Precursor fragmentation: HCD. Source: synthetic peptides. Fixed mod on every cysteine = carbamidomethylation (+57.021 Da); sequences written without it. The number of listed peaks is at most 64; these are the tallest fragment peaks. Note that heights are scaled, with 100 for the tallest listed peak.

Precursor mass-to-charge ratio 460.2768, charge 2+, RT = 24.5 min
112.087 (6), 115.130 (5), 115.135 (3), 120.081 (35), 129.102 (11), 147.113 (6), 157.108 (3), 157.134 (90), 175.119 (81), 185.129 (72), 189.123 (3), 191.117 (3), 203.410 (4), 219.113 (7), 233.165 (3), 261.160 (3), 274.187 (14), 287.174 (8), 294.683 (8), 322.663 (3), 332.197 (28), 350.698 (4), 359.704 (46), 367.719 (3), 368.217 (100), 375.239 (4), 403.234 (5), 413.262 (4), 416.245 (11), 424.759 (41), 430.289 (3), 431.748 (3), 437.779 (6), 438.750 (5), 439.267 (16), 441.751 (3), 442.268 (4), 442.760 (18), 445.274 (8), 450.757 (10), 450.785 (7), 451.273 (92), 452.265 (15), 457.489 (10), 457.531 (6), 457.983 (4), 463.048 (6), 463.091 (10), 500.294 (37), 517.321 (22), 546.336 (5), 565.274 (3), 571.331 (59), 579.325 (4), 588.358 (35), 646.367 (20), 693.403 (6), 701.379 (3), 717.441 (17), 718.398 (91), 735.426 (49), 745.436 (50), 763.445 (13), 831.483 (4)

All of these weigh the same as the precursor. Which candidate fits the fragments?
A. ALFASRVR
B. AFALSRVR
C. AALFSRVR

Candidate A. b and y ions matched in the spectrum: 14 for A, 9 for B and 8 for C.

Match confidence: high
Fragment assignments: 112.09 is imm R-NH3 | 120.08 is imm F | 157.11 is y1-H2O | 157.13 is a2 | 175.12 is y1 | 185.13 is b2 | 191.12 is internal FA-CO | 219.11 is internal FA | 233.17 is internal LF-CO | 261.16 is internal LF | 274.19 is y2 | 294.68 is y5²⁺ | 332.20 is b3 | 359.70 is y6-NH3²⁺ | 368.22 is y6²⁺ | 375.24 is a4 | 403.23 is b4 | 413.26 is y3-NH3 | 416.25 is y7-NH3²⁺ | 424.76 is y7²⁺ | 430.29 is y3 | 451.27 is prec-H2O²⁺ | 500.29 is y4-NH3 | 517.32 is y4 | 571.33 is y5-NH3 | 588.36 is y5 | 646.37 is b6 | 717.44 is a7 | 718.40 is y6-NH3 | 735.43 is y6 | 745.44 is b7 | 831.48 is y7-NH3